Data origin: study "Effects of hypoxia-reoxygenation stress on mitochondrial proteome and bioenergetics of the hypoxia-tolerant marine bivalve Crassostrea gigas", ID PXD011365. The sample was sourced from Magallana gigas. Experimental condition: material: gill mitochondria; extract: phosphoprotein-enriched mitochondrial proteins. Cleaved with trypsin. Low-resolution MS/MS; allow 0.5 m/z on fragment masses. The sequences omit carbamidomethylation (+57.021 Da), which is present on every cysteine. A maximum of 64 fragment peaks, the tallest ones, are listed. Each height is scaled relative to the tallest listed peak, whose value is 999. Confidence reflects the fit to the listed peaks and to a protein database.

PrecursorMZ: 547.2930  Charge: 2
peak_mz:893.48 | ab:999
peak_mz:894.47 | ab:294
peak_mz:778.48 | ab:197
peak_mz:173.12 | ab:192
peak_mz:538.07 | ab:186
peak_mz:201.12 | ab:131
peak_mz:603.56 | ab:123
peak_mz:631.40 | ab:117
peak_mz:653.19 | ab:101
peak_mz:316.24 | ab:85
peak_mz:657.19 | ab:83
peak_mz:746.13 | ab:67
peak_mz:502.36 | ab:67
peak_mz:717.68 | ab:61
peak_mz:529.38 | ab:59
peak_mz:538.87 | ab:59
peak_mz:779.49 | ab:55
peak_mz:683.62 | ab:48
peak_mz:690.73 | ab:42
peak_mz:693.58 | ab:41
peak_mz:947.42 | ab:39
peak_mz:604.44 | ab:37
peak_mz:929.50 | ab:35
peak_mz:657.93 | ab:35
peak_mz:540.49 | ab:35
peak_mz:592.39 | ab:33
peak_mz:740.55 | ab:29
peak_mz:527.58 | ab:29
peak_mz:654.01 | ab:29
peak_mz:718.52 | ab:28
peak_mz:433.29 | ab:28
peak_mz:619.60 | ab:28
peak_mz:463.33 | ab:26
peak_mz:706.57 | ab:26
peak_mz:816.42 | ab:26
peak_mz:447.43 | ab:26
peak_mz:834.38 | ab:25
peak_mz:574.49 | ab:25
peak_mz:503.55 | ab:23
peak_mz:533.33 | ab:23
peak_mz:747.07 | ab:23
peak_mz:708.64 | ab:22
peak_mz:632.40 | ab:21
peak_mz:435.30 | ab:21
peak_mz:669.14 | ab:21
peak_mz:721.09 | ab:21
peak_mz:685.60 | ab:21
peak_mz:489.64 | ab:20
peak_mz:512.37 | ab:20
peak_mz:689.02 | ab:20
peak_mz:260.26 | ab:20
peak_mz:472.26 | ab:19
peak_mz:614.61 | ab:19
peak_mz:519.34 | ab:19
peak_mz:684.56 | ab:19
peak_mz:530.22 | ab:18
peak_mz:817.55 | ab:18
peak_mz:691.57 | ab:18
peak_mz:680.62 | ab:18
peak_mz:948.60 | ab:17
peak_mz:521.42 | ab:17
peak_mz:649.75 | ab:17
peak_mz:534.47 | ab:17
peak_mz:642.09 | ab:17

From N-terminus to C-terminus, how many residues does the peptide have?
Its length is 9 residues.

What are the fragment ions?
260.26  y2+
502.36  y4+
631.40  y5+
778.48  y6+
893.48  y7+
201.12  b2+
463.33  b4+
592.39  b5+
834.38  b7+
947.42  b8+
816.42  b7-H2O+
929.50  b8-H2O+
173.12  a2+
435.30  a4+
316.24  b3+ or y5++
538.07  p-H2O++
503.55  y4+ isotope
632.40  y5+ isotope
779.49  y6+ isotope
894.47  y7+ isotope
948.60  b8+ isotope

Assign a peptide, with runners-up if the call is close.
SLDFEEILK - firm

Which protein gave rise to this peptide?
Phosphoinositide phospholipase C (A0A8W8NCW9), residues 176 to 184; number of other genes with the same peptide: 5.

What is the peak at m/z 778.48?
Assignment for m/z 778.48: y6+, i.e. the last 6 residues (FEEILK), charge 1+.

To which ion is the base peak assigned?
The ion observed at m/z 893.48 is y7+. It represents the last 7 residues (DFEEILK), charge 1+.

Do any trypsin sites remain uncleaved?
No site was missed.